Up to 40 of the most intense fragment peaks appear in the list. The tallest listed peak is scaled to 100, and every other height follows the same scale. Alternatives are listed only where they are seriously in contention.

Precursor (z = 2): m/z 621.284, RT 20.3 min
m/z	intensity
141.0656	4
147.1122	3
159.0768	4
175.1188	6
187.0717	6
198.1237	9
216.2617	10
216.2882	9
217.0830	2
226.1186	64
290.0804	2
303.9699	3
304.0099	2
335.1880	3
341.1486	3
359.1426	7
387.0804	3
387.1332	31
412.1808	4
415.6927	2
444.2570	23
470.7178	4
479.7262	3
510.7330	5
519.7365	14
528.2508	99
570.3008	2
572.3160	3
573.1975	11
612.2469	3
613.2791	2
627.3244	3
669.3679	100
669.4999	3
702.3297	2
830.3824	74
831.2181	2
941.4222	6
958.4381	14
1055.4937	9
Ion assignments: 159.0768 (a2), 175.1188 (y1), 187.0717 (b2), 198.1237 (internal PQ-CO), 226.1186 (internal PQ), 290.0804 (internal Q(deam)C(cam)), 335.1880 (y6 2+), 387.1332 (internal PQ(deam)C(cam)), 444.2570 (y4), 470.7178 (y8-H2O 2+), 479.7262 (y8 2+), 519.7365 (y9-NH3 2+), 528.2508 (y9 2+), 572.3160 (y5), 573.1975 (b5), 612.2469 (internal PQ(deam)C(cam)PQ), 669.3679 (y6), 941.4222 (y8-NH3), 958.4381 (y8), 1055.4937 (y9)
Rank 1: ADPQ(deam)C(cam)PQPATR [0.90]; or ADPQC(cam)PQ(deam)PATR [0.10]
The peaks do not settle the modification site.
Elemental formula: C50H80N16O19S
Theoretical neutral mass: 1240.5506 Da
Measured neutral mass: 1240.553 Da

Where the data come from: Species of origin: Bos taurus. Sample details: material: testes parenchyma. Digestion: trypsin. Recorded with HCD fragmentation (instrument: Q Exactive).